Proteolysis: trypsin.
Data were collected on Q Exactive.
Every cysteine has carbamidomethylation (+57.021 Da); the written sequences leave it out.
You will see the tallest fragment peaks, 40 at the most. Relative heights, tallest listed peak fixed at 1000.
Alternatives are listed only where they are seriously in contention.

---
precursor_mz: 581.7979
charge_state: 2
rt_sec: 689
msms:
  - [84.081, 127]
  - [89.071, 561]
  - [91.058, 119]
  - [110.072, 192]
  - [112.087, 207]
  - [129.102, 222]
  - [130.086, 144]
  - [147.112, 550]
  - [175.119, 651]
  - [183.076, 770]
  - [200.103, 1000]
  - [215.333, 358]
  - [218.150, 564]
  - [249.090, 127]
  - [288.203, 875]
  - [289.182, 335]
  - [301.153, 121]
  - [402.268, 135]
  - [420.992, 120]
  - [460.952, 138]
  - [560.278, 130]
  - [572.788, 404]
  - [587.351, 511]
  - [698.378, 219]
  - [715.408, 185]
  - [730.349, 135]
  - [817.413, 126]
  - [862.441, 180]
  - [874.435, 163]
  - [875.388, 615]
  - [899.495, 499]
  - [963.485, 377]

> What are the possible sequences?
AQTM[+15.9949]QGQLAAK 99%

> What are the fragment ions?
| m/z | ion |
|---|---|
| 84.08 | imm. K-NH3 |
| 129.10 | y1-H2O |
| 130.09 | y1-NH3 |
| 147.11 | y1 |
| 183.08 | b2-NH3 |
| 200.10 | b2 |
| 218.15 | y2 |
| 249.09 | internal TM[+15.9949] |
| 289.18 | y3 |
| 301.15 | b3 |
| 402.27 | y4 |
| 572.79 | parent-H2O(2+) |
| 587.35 | y6 |
| 698.38 | y7-NH3 |
| 715.41 | y7 |
| 862.44 | y8 |
| 899.50 | y9-CH4SO |
| 963.49 | y9 |